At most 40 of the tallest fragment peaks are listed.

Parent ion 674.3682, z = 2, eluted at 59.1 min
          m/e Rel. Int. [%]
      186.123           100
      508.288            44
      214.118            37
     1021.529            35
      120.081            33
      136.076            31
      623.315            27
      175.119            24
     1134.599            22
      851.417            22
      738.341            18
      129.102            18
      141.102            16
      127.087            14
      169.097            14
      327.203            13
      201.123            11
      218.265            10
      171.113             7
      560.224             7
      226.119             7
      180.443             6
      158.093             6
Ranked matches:
  NVLGLIDDGYLR, probability 0.99
Modifications: none
Formula: C60H98N16O19
Calculated monoisotopic mass: 1346.7194 Da
Mass error: +1.8 ppm
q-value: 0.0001
Protein: Conidial surface nicotinamide adenine dinucleotide glycohydrolase nadA (nadA, Q4WL81)
Protein positions: 200-211
Measured neutral mass: 1346.722 Da
Cleavage: one end was not made by the enzyme
Peak labels: 136.076 is Imm-Y, 158.093 is y1-NH3, 171.113 is int LG, 175.119 is y1, 186.123 is a2, 214.118 is b2, 327.203 is b3, 508.288 is y4, 623.315 is y5, 738.341 is y6, 851.417 is y7, 1021.529 is y9

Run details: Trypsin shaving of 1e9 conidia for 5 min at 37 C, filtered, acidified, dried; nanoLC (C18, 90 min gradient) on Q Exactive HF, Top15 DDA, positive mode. Proteolysis was carried out with trypsin. Mass spectrometer used: Q Exactive HF.